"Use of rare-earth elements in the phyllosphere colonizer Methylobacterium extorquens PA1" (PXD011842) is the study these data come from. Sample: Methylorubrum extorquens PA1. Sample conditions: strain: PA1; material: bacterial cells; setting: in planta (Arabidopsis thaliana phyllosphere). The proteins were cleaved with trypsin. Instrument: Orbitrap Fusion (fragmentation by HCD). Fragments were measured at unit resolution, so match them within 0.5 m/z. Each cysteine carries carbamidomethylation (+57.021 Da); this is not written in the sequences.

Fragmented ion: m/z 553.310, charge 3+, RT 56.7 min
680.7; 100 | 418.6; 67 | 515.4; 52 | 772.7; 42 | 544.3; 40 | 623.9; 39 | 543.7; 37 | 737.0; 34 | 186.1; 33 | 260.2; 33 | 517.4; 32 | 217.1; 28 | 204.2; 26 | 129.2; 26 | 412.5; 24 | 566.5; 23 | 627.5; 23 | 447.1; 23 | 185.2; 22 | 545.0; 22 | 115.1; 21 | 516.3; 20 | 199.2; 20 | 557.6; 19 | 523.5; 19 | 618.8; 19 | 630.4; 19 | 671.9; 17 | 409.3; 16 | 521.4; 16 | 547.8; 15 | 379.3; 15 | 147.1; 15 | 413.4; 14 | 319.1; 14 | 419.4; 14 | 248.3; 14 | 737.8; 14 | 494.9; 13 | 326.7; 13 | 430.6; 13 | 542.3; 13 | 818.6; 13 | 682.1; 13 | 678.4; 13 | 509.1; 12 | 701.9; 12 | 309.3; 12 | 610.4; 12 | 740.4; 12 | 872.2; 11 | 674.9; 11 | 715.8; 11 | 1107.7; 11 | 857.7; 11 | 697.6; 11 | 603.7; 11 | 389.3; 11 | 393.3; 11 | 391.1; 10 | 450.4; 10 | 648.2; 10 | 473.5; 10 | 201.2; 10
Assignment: [+43.0058]-AAIIDQGKSDLKDLK, 85%
Modified residues: carbamylation on the N-terminus | Elemental formula: C71H124N20O25 | Calculated mass: 1656.9046 Da | Matched intensity: 32% | Bonds covered: 8 of 14 | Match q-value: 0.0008 | Measured neutral mass: 1656.908 Da
Peak annotations:
680.7; 100 y12²⁺ | 418.6; 67 unknown | 515.4; 52 y14³⁺ | 772.7; 42 y14²⁺ | 544.3; 40 unknown | 623.9; 39 y11²⁺ | 543.7; 37 unknown | 737.0; 34 y13²⁺ | 186.1; 33 b2 | 260.2; 33 y2 | 517.4; 32 unknown | 217.1; 28 unknown | 204.2; 26 unknown | 129.2; 26 y1-H2O | 412.5; 24 unknown | 566.5; 23 y10²⁺ | 627.5; 23 unknown | 447.1; 23 unknown | 185.2; 22 unknown | 545.0; 22 unknown | 115.1; 21 b1 | 516.3; 20 unknown | 199.2; 20 unknown | 557.6; 19 unknown | 523.5; 19 unknown | 618.8; 19 unknown | 630.4; 19 unknown | 671.9; 17 unknown | 409.3; 16 unknown | 521.4; 16 unknown | 547.8; 15 unknown | 379.3; 15 unknown | 147.1; 15 y1 | 413.4; 14 unknown | 319.1; 14 unknown | 419.4; 14 unknown | 248.3; 14 unknown | 737.8; 14 unknown | 494.9; 13 unknown | 326.7; 13 unknown | 430.6; 13 unknown | 542.3; 13 unknown | 818.6; 13 y7 | 682.1; 13 unknown | 678.4; 13 unknown | 509.1; 12 unknown | 701.9; 12 unknown | 309.3; 12 unknown | 610.4; 12 unknown | 740.4; 12 unknown | 872.2; 11 unknown | 674.9; 11 unknown | 715.8; 11 unknown | 1107.7; 11 unknown | 857.7; 11 unknown | 697.6; 11 unknown | 603.7; 11 unknown | 389.3; 11 unknown | 393.3; 11 unknown | 391.1; 10 unknown | 450.4; 10 unknown | 648.2; 10 unknown | 473.5; 10 unknown | 201.2; 10 unknown